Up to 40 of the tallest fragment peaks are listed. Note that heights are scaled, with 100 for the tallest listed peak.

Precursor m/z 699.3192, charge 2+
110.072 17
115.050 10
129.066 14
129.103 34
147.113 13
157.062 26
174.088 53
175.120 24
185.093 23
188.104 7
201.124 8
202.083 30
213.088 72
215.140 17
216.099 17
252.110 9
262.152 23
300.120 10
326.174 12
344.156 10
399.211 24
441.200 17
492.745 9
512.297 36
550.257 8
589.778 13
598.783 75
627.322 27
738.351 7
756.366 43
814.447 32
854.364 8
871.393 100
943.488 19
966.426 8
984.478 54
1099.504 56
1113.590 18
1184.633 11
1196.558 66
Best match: NSPDIDEDLHSR - 99%
Modifications: none; Chemical formula: C56H88N18O24; Calculated mass: 1396.6219 Da; Precursor error: +1.4 ppm; Backbone bonds with an ion: 10 of 11
Fragment ions:
110.072 17 Imm-H
115.050 10 ?
129.066 14 ?
129.103 34 ?
147.113 13 ?
157.062 26 ?
174.088 53 a2
175.120 24 y1
185.093 23 SP internal
188.104 7 ?
201.124 8 ?
202.083 30 b2
213.088 72 PD internal
215.140 17 ?
216.099 17 ?
252.110 9 ?
262.152 23 y2
300.120 10 SPD internal
326.174 12 PDI internal
344.156 10 ?
399.211 24 y3
441.200 17 PDID internal
492.745 9 y8^2+
512.297 36 y4
550.257 8 y9^2+
589.778 13 y10-H2O^2+
598.783 75 y10^2+
627.322 27 y5
738.351 7 y6-H2O
756.366 43 y6
814.447 32 ?
854.364 8 y7-NH3
871.393 100 y7
943.488 19 ?
966.426 8 ?
984.478 54 y8
1099.504 56 y9
1113.590 18 ?
1184.633 11 ?
1196.558 66 y10

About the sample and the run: For digestion, trypsin was used. Which fragmentation method? HCD.